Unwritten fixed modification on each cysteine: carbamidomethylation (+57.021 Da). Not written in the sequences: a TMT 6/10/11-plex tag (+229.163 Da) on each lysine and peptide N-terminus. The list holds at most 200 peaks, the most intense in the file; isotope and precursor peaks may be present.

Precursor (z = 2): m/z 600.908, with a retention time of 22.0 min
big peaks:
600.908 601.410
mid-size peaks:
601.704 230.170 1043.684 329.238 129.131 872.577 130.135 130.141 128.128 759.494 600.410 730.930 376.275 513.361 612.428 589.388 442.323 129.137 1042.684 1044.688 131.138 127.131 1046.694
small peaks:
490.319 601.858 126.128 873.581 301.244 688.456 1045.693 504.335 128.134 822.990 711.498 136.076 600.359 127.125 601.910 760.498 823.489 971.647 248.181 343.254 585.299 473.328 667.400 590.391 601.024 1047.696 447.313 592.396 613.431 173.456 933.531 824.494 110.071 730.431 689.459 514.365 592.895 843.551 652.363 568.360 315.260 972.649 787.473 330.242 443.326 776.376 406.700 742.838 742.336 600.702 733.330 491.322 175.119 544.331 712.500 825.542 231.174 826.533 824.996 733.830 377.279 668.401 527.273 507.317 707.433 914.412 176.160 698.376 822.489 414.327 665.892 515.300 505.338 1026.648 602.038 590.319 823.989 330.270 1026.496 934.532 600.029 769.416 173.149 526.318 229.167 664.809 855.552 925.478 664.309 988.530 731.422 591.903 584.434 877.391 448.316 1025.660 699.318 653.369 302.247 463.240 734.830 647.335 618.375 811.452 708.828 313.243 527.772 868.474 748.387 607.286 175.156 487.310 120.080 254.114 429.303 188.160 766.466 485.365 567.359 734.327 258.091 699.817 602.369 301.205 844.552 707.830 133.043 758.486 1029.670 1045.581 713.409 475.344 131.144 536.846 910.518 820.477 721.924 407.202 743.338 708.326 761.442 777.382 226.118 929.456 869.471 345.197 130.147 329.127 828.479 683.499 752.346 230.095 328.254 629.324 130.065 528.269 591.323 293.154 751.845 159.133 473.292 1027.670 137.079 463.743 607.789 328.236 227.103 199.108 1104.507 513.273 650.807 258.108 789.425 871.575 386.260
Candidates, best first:
  VIAVVNK (confidence 99%)
Molecular formula: C50[13C]8H103N11[15N]2O13
Calculated monoisotopic mass: 1199.8007 Da
Explained intensity: 67%
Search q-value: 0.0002
Species: Homo sapiens
Observed mass: 1199.801 Da
Matched peaks: 376.28 (y_1) | 490.32 (y_2) | 589.39 (y_3) | 688.46 (y_4) | 759.49 (y_5) | 872.58 (y_6) | 329.24 (b_1) | 442.32 (b_2) | 513.36 (b_3) | 612.43 (b_4) | 711.50 (b_5) | 825.54 (b_6) | 473.29 (y_2-NH3) | 855.55 (y_6-NH3) | 301.24 (a_1) | 414.33 (a_2) | 485.37 (a_3) | 584.43 (a_4) | 683.50 (a_5) | 591.90 (parent-H2O^2) | 592.40 (parent-NH3^2) | 600.91 (parent^2) | 230.17 (whole tag) | 126.13 (reporter ion) | 127.13 (reporter ion) | 127.13 (reporter ion) | 128.13 (reporter ion) | 128.13 (reporter ion) | 129.13 (reporter ion) | 129.14 (reporter ion) | 130.14 (reporter ion) | 130.14 (reporter ion) | 130.15 (reporter ion) | 131.14 (reporter ion) | 131.14 (reporter ion) | 231.17 (whole tag iso1) | 302.25 (a_1 iso1) | 330.24 (b_1 iso1) | 377.28 (y_1 iso1) | 443.33 (b_2 iso1) | 491.32 (y_2 iso1) | 514.37 (b_3 iso1) | 590.39 (y_3 iso1) | 592.90 (parent-NH3^2 iso1) | 601.41 (parent^2 iso1) | 601.91 (parent^2 iso2) | 613.43 (b_4 iso1) | 689.46 (y_4 iso1) | 712.50 (b_5 iso1) | 760.50 (y_5 iso1) | 873.58 (y_6 iso1)

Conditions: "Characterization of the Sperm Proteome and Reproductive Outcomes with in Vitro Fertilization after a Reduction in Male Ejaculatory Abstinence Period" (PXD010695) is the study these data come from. Organism: Homo sapiens. Sample details: material: sperm from semen; clinical group: normal. The protease used was trypsin. Acquisition: HCD on Orbitrap Fusion.